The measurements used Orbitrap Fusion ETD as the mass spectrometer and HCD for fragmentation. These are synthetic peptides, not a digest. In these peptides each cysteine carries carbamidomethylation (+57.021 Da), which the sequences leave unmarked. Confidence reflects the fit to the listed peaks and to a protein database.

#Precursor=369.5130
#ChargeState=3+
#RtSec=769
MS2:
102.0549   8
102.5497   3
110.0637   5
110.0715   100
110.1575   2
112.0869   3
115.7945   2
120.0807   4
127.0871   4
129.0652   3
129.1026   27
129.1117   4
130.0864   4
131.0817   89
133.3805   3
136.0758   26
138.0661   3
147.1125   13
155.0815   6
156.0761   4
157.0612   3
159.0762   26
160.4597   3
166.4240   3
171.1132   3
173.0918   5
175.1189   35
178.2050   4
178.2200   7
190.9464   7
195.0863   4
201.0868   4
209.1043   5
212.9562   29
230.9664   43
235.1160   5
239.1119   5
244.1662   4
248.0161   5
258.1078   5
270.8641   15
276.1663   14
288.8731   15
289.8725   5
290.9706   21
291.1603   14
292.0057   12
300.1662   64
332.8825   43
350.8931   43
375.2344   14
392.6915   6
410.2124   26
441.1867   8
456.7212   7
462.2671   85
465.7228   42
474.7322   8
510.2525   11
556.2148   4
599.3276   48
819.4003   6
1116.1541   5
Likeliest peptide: SAEGYHSVTR, probability 99%
Modified residues: none; Theoretical neutral mass: 1105.5152 Da; Share of listed intensity explained: 61%; Bond coverage: 8 of 9; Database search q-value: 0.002; Peptide ends: one end was not made by the enzyme; Residues whose order the peaks leave open: G4-Y5
Peaks accounted for: 110.0715 -> immonium H | 131.0817 -> a_2 | 462.2671 -> y_4 | 300.1662 -> y_5(2+) | 599.3276 -> y_5 | 465.7228 -> y_8-H2O(2+) | 175.1189 -> y_1 | 136.0758 -> immonium Y | 159.0762 -> b_2 | 410.2124 -> y_7(2+) | 291.1603 -> y_5-H2O(2+) | 375.2344 -> y_3 | 276.1663 -> y_2 | 510.2525 -> y_9(2+) | 102.0549 -> immonium E | 474.7322 -> y_8(2+) | 173.0918 -> internal AE-CO | 258.1078 -> internal AEG | 201.0868 -> internal AE | 129.1117 -> immonium R | 112.0869 -> immonium R-NH3